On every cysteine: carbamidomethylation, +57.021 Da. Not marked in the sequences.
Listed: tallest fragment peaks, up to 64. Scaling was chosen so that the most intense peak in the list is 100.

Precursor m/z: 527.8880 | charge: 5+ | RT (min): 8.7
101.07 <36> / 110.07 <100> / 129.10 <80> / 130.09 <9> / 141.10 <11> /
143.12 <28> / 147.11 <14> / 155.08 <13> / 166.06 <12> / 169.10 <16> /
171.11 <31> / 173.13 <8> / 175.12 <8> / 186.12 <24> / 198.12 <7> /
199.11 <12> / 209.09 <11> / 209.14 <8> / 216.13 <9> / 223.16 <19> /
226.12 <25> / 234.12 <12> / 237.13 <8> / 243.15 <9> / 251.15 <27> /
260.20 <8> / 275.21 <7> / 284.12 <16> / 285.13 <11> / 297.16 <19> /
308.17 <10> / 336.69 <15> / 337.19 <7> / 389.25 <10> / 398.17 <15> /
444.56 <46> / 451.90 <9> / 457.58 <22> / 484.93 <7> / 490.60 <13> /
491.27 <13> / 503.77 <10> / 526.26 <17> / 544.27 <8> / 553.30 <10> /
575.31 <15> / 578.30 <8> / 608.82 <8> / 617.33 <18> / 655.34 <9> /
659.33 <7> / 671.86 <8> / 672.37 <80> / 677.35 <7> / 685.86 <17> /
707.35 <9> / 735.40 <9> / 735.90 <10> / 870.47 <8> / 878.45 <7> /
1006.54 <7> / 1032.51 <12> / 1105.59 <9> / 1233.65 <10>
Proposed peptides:
1) KSPIHTVDAGVQHVPAQPTPGENKK (confidence 0.99)
Elemental formula: C115H187N35O36
Theoretical neutral mass: 2634.3878 Da
Mass error: +6.0 ppm
Explained intensity: 72%
Backbone bonds with an ion: 12 of 24
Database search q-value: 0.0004
Measured neutral mass: 2634.404 Da
Ions assigned: 147.11 (y(1)), 275.21 (y(2)), 389.25 (y(3)), 575.31 (y(5)), 672.37 (y(6)), 336.69 (y(6)++), 870.47 (y(8)), 216.13 (b(2)), 1006.54 (b(10)), 503.77 (b(10)++), 1105.59 (b(11)), 553.30 (b(11)++), 1233.65 (b(12)), 617.33 (b(12)++), 685.86 (b(13)++), 457.58 (b(13)+++), 735.40 (b(14)++), 490.60 (b(14)+++), 655.34 (b(19)+++), 129.10 (y(1)-H2O), 130.09 (y(1)-NH3), 198.12 (b(2)-H2O), 199.11 (b(2)-NH3), 608.82 (b(12)-NH3++), 677.35 (b(13)-NH3++), 141.10 (int PA-CO), 155.08 (int PG), 169.10 (int PA), 209.14 (int HV-CO), 223.16 (int IH-CO), 226.12 (int QP), 237.13 (int HV), 243.15 (int NK), 251.15 (int IH), 284.12 (int PGE), 297.16 (int PAQ), 398.17 (int PGEN), 526.26 (int PGENK), 101.07 (immonium Q), 110.07 (immonium H), 735.90 (b(14)++ 13C)

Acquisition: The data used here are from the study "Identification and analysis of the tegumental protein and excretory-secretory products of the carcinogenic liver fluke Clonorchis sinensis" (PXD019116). Species in the dataset: Rattus norvegicus and Clonorchis sinensis. Sample details: time: adult stage. Protein cleavage by trypsin. Spectra from LTQ Orbitrap Elite.